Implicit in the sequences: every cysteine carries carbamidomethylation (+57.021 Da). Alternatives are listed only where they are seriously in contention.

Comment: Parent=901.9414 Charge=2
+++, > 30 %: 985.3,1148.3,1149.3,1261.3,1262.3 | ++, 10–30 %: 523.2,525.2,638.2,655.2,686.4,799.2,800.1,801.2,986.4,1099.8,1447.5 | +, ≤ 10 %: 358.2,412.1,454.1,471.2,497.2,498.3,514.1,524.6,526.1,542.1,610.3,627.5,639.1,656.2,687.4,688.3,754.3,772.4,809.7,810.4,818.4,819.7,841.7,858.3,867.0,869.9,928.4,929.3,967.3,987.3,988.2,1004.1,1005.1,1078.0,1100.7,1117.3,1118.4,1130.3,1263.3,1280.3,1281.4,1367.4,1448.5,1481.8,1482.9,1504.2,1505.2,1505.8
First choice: LANGWIYGEIYSDSSK, probability 99%
Mods: none
Elemental formula: C82H119N19O27
Share of listed intensity explained: 77%
Bond coverage: 10 of 15
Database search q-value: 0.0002
From protein: Ryanodine receptor 2 (Ryr2, E9Q401)
Organism: Mus musculus
Measured neutral mass: 1801.868 Da
Labelled peaks: a5 = 514.1 | y5 = 523.2 | b5-NH3 = 525.2 | b5-NH3+i = 526.1 | b5 = 542.1 | b6-NH3 = 638.2 | b6-NH3+i = 639.1 | b6 = 655.2 | b6+i = 656.2 | y6 = 686.4 | y6+i = 687.4 | y7 = 799.2 | b7-NH3 = 801.2 | y14^2 = 809.7 | b7 = 818.4 | b8-NH3 = 858.3 | y8 = 928.4 | y8+i = 929.3 | y9-H2O = 967.3 | y9 = 985.3 | y9+i = 986.4 | b9 = 1004.1 | b9+i = 1005.1 | b10 = 1117.3 | y10-H2O = 1130.3 | y10 = 1148.3 | y10+i = 1149.3 | y11 = 1261.3 | y11+i = 1262.3 | b11 = 1280.3 | b11+i = 1281.4 | b12 = 1367.4 | y12 = 1447.5 | y12+i = 1448.5

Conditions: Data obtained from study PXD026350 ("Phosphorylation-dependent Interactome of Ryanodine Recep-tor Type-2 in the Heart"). Sample source (organism): Mus musculus. Sample conditions: material: heart ventricle lysate. The proteins had been digested by trypsin. The instrument in this experiment was LTQ Orbitrap Discovery; ions were fragmented by CID. Fragments were measured at unit resolution, so match them within 0.5 m/z.